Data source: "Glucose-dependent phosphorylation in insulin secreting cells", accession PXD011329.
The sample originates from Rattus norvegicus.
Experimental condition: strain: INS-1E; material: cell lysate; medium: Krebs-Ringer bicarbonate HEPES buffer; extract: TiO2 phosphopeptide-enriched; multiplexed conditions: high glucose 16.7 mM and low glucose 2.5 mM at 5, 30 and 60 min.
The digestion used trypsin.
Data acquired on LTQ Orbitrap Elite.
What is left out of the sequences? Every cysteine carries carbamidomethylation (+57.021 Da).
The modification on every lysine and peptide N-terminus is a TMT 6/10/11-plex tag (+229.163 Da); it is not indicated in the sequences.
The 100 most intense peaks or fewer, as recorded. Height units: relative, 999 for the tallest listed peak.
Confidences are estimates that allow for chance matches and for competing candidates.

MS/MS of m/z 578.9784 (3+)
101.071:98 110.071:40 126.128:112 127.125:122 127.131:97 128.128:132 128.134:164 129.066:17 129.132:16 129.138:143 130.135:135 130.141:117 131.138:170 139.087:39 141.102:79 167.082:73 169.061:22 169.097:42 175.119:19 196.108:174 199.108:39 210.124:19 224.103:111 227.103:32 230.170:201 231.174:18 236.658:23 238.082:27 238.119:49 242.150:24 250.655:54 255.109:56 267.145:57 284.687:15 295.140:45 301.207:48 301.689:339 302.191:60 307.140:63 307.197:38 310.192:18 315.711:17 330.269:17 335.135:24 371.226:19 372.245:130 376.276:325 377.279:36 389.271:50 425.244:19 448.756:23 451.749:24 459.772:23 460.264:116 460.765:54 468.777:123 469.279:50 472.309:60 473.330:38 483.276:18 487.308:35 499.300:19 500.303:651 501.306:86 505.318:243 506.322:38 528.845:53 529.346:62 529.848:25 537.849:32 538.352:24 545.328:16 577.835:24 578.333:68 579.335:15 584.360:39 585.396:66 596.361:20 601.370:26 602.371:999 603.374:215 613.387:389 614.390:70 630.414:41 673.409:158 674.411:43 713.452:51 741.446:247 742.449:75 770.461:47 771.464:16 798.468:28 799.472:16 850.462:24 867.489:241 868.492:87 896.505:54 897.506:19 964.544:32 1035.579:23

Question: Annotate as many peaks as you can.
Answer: [(376.276, "y1 +K"), (505.318, "y2 +E"), (602.371, "y3 +P"), (301.689, "y3 2+"), (673.409, "y4 +A"), (770.461, "y5 +P"), (301.207, "b1 +A"), (372.245, "b2 +A"), (500.303, "b3 +Q"), (613.387, "b4 +L"), (741.446, "b5 +Q"), (798.468, "b6 +G"), (487.308, "y2-H2O"), (584.360, "y3-H2O"), (896.505, "y7-H3PO4"), (448.756, "y7-H3PO4 2+"), (483.276, "b3-NH3"), (596.361, "b4-NH3"), (867.489, "b7-H3PO4"), (964.544, "b8-H3PO4"), (1035.579, "b9-H3PO4"), (472.309, "a3"), (585.396, "a4"), (713.452, "a5"), (141.102, "int(PA-CO)"), (169.097, "int(PA)"), (199.108, "int(PE-CO)"), (227.103, "int(PE)"), (242.150, "int(QL)"), (101.071, "imm(Q)"), (230.170, "tag ion"), (126.128, "reporter"), (127.125, "reporter"), (127.131, "reporter"), (128.128, "reporter"), (128.134, "reporter"), (129.132, "reporter"), (129.138, "reporter"), (130.135, "reporter"), (130.141, "reporter"), (131.138, "reporter"), (231.174, "tag ion iso1"), (302.191, "y3 2+ iso1"), (377.279, "y1 iso1"), (501.306, "b3 iso1"), (506.322, "y2 iso1"), (603.374, "y3 iso1"), (614.390, "b4 iso1"), (674.411, "y4 iso1"), (742.449, "b5 iso1"), (771.464, "y5 iso1"), (799.472, "b6 iso1"), (868.492, "b7-H3PO4 iso1"), (897.506, "y7-H3PO4 iso1")]

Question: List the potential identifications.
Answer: {"AAQLQGS[Phospho]PAPEK": "near certain, 99%"}

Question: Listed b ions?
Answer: b1, b2, b3, b4, b5 and b6.